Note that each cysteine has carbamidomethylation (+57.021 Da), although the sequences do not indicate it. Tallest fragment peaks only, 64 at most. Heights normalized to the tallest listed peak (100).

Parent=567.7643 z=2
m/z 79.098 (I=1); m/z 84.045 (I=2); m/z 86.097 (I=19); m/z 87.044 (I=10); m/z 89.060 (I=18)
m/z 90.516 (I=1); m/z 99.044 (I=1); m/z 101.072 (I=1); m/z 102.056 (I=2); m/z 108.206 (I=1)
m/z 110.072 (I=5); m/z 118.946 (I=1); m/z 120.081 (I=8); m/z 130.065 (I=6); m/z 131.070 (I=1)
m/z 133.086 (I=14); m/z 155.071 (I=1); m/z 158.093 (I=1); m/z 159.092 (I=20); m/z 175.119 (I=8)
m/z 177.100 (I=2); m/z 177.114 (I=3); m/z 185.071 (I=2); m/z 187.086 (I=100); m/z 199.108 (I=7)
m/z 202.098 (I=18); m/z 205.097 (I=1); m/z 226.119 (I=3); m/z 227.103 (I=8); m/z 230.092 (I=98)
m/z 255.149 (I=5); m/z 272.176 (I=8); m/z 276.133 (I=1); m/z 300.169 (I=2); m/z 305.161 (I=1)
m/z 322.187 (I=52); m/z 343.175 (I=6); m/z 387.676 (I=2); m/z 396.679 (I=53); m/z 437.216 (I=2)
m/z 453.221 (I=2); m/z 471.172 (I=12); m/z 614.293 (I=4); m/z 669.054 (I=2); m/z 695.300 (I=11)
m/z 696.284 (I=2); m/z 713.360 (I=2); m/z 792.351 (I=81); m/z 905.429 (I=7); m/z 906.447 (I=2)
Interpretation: [Carbamyl]-WLPEEDFR (confidence 0.99)
Calculated monoisotopic mass: 1133.5142 Da
Measured neutral mass: 1133.514 Da
Assignments: 230.092: b1, 792.351: y6, 396.679: y6 2+, 322.187: y2, 159.092: imm. W, 86.097: imm. L/I, 202.098: a1, 471.172: int(PEED), 695.300: y5, 120.081: imm. F, 227.103: int(PE), 175.119: y1, 199.108: int(PE-CO), 905.429: y7, 343.175: b2, 437.216: y3, 102.056: imm. E, 453.221: y7 2+, 387.676: y6-H2O 2+, 84.045: imm. E-H2O, 305.161: y2-NH3, 158.093: y1-NH3

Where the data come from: The sample was obtained from Homo sapiens. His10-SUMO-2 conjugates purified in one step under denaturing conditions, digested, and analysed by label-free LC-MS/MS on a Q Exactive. The digest was prepared with trypsin. Peptides were fragmented with HCD.